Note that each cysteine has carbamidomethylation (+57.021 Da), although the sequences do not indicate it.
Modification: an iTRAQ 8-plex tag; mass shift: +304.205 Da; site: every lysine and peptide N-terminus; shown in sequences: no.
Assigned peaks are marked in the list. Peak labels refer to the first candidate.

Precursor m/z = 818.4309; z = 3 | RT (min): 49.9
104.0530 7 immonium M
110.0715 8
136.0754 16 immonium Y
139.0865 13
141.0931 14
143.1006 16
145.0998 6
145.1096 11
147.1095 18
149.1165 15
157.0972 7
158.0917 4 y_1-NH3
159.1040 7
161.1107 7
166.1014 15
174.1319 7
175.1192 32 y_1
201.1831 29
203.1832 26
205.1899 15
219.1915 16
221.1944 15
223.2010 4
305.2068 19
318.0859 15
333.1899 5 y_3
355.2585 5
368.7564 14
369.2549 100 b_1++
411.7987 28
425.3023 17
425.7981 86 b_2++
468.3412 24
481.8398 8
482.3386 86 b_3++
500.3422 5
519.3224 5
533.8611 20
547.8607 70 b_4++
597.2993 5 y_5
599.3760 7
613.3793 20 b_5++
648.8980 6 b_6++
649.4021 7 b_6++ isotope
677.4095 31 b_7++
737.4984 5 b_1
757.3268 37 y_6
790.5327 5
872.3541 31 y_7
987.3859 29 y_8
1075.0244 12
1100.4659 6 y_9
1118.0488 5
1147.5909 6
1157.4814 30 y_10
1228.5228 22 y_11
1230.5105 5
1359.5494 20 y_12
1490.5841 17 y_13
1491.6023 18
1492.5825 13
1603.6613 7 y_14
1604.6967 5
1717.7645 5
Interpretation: KLLMMAGIDDCYTSAR
Certainty: near certain, 99%
Mods: only the fixed ones
Chemical formula: C91[13C]14H177N27[15N]2O31S3
Bond coverage: 13 of 15
Observed mass: 2452.271 Da

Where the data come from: Digestion was done with trypsin. Which instrument? Q Exactive.